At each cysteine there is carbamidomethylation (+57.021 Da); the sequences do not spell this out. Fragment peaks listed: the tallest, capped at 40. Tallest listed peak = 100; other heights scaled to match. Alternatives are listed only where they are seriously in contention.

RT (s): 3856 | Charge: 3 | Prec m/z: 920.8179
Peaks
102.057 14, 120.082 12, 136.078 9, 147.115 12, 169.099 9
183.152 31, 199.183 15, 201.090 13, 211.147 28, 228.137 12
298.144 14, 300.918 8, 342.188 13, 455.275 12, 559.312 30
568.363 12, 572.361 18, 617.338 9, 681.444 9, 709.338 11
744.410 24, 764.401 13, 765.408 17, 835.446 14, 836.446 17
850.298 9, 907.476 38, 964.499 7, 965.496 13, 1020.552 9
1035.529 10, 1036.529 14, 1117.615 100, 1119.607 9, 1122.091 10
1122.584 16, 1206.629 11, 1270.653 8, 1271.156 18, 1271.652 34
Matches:
1) LIPLMITN(deam)GM(ox)DGEQLPIYGDGLNIR - medium
2) LIPLMITNGM(ox)DGEQLPIYGDGLNIR isolated at M+1 - very low
Precursor neutral mass: 2759.432 Da
Peak annotations, taking the likeliest candidate: y5 572.361, y7 744.410, y8 907.476, y9 1020.552, y10 1117.615, y10^2 559.312, b5 568.363, b6 681.444, y14-17^2 764.401, a2 199.183, internal IP-28 183.152, internal IP 211.147, internal LN 228.137, internal PLM 342.188, internal IPLM 455.275, imm E 102.057, imm Y 136.078

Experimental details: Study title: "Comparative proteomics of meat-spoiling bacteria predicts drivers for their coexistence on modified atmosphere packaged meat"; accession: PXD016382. Experimental condition: material: bacterial cells; medium: meat simulation medium; time: exponential growth phase. Digestion protease: trypsin. For these measurements the instrument was Q Exactive HF-X and fragmentation was done by HCD.